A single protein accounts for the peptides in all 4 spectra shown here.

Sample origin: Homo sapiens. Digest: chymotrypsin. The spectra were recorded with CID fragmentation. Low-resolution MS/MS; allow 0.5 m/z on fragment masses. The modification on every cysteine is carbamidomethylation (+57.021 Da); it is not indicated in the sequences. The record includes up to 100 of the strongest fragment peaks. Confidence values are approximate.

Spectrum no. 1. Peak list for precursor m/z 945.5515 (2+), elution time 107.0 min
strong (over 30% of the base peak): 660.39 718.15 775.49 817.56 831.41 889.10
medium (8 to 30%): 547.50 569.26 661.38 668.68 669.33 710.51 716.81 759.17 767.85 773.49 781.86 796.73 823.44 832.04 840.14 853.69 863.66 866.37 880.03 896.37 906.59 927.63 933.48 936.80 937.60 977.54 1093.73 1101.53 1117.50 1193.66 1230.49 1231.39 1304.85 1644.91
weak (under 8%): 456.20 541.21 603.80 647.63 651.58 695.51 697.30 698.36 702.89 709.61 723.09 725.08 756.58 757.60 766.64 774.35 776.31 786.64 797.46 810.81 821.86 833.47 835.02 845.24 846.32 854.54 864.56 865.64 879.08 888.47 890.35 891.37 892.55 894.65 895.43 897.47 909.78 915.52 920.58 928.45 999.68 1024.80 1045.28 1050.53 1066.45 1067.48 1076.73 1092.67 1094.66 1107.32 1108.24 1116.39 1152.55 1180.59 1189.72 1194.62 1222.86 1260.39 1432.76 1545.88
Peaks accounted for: b4 = 456.20 | a5 = 541.21 | y9++ = 547.50 | b5 = 569.26 | y6 = 710.51 | y12++ = 718.15 | y13++ = 775.49 | b7 = 797.46 | y7 = 823.44 | b14++ = 831.41 | y14++ = 840.14 | b15++ = 880.03 | y8-NH3 = 920.58 | p-H2O++ = 936.80 | y8 = 937.60 | b9-NH3 = 1050.53 | b9 = 1067.48 | y9-NH3 = 1076.73 | y9 = 1093.73 | y9 M+1 = 1094.66 | b10 = 1180.59 | y10 = 1222.86 | y11-NH3 = 1304.85 | b12-NH3 = 1432.76 | b13-NH3 = 1545.88 | b14-NH3 = 1644.91
Leading candidate: PNEDIVERNIRIIVPL
Estimated probability: 90%

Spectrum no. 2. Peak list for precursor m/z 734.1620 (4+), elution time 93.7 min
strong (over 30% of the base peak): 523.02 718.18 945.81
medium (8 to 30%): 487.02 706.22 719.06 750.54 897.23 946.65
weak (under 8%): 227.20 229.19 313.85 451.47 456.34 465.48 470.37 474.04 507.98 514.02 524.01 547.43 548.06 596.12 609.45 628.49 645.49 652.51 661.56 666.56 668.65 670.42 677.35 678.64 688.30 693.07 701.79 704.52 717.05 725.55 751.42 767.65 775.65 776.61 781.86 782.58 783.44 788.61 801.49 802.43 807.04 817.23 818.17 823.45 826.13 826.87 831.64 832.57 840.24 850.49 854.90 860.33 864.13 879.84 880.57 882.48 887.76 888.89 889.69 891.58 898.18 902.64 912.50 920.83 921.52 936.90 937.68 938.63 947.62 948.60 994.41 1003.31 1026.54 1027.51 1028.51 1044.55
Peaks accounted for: y2 = 229.19 | b9++ = 523.02 | y9++ = 547.43 | b12++ = 693.07 | y18-H2O+++ = 706.22 | y12++ = 718.18 | b13++ = 750.54 | y13++ = 775.65 | b7-NH3 = 783.44 | y15++ = 897.23 | y8 = 937.68 | y8 M+1 = 938.63 | y16++ = 945.81 | y17++ = 1003.31 | b9-H2O = 1026.54 | b9-NH3 = 1027.51 | b9-NH3 M+1 = 1028.51 | b9 = 1044.55
Leading candidate: SRIIRSSEDPNEDIVERNIRIIVPL
Estimated probability: 99%

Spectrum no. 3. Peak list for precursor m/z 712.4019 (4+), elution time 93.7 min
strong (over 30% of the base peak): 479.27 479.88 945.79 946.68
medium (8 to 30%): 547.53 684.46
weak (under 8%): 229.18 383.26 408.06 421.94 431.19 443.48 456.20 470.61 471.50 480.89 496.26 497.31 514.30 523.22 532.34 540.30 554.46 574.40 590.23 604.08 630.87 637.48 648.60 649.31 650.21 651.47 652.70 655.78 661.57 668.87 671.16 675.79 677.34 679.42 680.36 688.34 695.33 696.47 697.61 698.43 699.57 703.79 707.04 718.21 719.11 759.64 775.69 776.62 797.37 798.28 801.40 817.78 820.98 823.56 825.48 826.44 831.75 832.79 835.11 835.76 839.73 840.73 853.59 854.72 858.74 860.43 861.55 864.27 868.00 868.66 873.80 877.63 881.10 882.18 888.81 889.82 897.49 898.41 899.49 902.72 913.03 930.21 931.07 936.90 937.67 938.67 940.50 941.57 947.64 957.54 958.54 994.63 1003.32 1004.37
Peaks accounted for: y2 = 229.18 | b8++ or y12+++ = 479.27 | y9++ = 547.53 | y7 = 823.56 | y8 = 937.67 | y8 M+1 = 938.67 | y16++ = 945.79 | b8 = 957.54 | b8 M+1 = 958.54
Leading candidate: RIIRSSEDPNEDIVERNIRIIVPL
Estimated probability: 99%

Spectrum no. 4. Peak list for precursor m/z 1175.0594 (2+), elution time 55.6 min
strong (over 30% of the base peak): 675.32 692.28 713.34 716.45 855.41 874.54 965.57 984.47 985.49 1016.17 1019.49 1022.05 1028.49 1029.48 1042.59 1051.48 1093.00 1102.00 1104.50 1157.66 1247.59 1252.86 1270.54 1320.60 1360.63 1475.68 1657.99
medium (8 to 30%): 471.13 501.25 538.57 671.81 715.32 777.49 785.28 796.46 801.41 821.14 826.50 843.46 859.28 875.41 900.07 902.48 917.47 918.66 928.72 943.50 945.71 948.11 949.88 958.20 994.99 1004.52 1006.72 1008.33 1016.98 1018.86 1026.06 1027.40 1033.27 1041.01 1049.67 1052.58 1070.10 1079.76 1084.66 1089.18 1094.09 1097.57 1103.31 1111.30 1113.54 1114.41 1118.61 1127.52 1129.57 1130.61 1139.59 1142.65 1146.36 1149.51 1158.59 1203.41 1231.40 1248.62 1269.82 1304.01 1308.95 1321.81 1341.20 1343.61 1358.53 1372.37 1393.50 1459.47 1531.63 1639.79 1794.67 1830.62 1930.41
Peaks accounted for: b5-NH3 = 675.32 | b5 = 692.28 | y8 = 874.54 | y8 M+1 = 875.41 | b16++ = 965.57 | b17++ = 1016.17 | b8 = 1019.49 | b9 = 1118.61 | b10 = 1247.59 | b10 M+1 = 1248.62 | b11-NH3 = 1343.61 | b11 = 1360.63 | b12 = 1475.68 | y15 = 1657.99
Leading candidate: CKKCDPTEVELDNQIVTATQ
Estimated probability: 99%

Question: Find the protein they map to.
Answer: Immunoglobulin J chain (JCHAIN, P01591).

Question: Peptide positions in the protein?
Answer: SRIIRSSEDPNEDIVERNIRIIVPL (42-66), RIIRSSEDPNEDIVERNIRIIVPL (43-66), PNEDIVERNIRIIVPL (51-66), CKKCDPTEVELDNQIVTATQ (91-110).

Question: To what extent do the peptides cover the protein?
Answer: Sequence coverage is 28% (45 of 159 residues).